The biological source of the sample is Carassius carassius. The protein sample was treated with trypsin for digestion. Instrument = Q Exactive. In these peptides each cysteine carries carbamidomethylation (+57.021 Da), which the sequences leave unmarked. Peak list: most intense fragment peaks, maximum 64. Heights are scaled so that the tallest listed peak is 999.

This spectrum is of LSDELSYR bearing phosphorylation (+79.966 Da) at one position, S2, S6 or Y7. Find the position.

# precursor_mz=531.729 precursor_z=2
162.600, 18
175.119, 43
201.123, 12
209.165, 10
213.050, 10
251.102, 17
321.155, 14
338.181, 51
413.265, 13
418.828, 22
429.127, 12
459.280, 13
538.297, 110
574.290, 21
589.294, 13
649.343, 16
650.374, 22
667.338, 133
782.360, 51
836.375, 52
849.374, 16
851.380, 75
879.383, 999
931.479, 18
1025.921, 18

The residue carrying it is S2: LS[Phospho]DELSYR. For y4 at 538.297, y5 at 667.338 and y6 at 782.360, S2 gives a match and placement on S6 gives none. Take y2 at 338.181, y4 at 538.297 and y5 at 667.338: this evidence fits S2 and not Y7.

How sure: 99%
Explained peaks:
| m/z | ion |
|---|---|
| 667.338 | y5 |
| 538.297 | y4 |
| 851.380 | y7-H3PO4 |
| 338.181 | y2 |
| 782.360 | y6 |
| 175.119 | y1 |
| 321.155 | y2-NH3 |